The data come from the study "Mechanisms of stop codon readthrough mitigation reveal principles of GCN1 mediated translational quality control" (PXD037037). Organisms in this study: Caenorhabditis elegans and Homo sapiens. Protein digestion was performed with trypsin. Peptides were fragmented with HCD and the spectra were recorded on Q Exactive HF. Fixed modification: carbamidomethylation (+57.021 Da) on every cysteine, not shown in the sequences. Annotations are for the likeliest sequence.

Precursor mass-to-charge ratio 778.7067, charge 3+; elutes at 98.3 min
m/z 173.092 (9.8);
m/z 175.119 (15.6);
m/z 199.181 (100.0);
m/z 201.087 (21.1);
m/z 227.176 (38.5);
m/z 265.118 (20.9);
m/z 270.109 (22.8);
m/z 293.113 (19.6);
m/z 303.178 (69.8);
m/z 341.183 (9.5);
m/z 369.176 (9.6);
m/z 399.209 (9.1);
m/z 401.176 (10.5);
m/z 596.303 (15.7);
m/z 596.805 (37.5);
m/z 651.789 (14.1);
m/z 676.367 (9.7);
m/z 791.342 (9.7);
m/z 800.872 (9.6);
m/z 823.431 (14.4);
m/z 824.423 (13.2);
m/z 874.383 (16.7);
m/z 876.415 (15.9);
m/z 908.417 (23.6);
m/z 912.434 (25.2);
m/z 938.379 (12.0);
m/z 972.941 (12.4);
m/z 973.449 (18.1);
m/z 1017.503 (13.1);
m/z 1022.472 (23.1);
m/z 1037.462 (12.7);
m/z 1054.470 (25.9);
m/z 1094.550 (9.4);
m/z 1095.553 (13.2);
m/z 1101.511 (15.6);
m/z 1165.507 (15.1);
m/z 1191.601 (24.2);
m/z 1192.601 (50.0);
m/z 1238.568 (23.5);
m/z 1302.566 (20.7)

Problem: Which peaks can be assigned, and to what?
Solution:
y1	175.12
a2	199.18
b2	227.18
YE-CO internal	265.12
YE internal	293.11
y2	303.18
y3-NH3	401.18
y10++	651.79
y6	791.34
y13++	800.87
y7-CH4SO	874.38
y15-CH4SO++	876.42
y15++	908.42
y7	938.38
y16++	972.94
y8-CH4SO	973.45
y17-CH4SO++	1022.47
y8	1037.46
y17++	1054.47
y9-CH4SO	1101.51
y9	1165.51
y10-CH4SO	1238.57
y10	1302.57

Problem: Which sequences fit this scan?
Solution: LIYESQNAIHQVM[+15.9949]QNMDQR, confident